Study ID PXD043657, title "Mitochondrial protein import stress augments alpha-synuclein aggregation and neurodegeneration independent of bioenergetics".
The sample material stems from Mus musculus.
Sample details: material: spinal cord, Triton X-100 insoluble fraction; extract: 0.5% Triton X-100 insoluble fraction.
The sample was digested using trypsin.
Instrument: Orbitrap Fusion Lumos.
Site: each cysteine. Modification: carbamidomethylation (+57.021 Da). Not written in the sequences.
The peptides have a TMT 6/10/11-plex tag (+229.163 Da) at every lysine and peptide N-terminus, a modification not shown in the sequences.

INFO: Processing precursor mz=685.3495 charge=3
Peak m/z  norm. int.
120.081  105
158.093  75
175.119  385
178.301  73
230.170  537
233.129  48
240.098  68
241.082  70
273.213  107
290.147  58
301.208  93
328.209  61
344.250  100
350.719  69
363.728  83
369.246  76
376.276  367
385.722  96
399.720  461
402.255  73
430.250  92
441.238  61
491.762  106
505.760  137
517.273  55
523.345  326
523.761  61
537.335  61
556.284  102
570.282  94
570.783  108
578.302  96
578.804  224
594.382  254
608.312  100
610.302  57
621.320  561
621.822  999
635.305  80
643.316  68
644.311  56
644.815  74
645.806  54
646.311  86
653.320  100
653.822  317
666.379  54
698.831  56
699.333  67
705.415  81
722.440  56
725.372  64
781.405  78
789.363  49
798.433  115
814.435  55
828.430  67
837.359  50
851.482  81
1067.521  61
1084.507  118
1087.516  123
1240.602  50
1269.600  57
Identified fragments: 376.276 y1+ +K, 523.345 y2+ +F, 594.382 y3+ +A, 722.440 y4+ +Q, 851.482 y5+ +E, 798.433 b5+, 399.720 b5++, 705.415 y4-NH3+, 537.335 b3-NH3+, 666.379 b4-NH3+, 781.405 b5-NH3+, 120.081 imm(F), 230.170 tag ion
Putative IDs:
* RPAEDM[Oxidation]EEEQAFK, probability 99%
Modified residues: oxidation on M6; Formula: C82[13C]8H142N20[15N]2O30S; Mass error: +3.6 ppm; Cleavages seen: 6 of 12; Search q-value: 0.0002; Taxon: Mus musculus; Precursor neutral mass: 2053.027 Da; Residues whose order the peaks leave open: R1-D5, M6-E8